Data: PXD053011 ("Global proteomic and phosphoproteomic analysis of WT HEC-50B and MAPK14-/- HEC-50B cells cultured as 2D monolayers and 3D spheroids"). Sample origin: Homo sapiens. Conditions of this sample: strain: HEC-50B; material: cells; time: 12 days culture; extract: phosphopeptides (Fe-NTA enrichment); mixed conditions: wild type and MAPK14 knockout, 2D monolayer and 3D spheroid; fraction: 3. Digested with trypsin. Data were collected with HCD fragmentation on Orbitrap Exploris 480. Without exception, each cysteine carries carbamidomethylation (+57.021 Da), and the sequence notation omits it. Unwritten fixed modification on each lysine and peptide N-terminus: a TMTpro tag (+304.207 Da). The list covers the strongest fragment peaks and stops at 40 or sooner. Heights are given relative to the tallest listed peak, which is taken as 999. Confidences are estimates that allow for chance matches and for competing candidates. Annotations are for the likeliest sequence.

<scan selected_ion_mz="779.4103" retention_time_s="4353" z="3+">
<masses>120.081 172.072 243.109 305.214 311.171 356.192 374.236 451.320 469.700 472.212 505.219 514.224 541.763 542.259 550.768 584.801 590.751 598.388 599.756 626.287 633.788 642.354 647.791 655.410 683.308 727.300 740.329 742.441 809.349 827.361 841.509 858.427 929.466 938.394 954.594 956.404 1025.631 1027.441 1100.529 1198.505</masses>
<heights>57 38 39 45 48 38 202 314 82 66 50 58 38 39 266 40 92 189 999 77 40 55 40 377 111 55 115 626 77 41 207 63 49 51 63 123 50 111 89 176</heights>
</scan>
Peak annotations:
451.320: y1 +K
598.388: y2 +F
655.410: y3 +G
742.441: y4 +S
841.509: y5 +V
954.594: y6 +L
1025.631: y7 +A
472.212: b1 +S[Phospho]
626.287: b3 +PG
683.308: b4 +G
740.329: b5 +G
827.361: b6 +S
956.404: b7 +E
1027.441: b8 +A
1198.505: b10 +NG
642.354: b5-H3PO4
809.349: b6-H2O
858.427: b7-H3PO4
938.394: b7-H2O
929.466: b8-H3PO4
1100.529: b10-H3PO4
172.072: NG internal
243.109: ANG internal
356.192: ANGL internal
120.081: Imm-F
305.214: intact tag
Top hit: S[Phospho]PGGGSEANGLALVSGFK (almost certain)
Chemical formula: C87[13C]14H165N22[15N]4O34P; Share of listed intensity explained: 61%; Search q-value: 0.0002; Taxon: Homo sapiens; Observed mass: 2335.209 Da; Order not shown by the fragments: P2-G3, N9-G10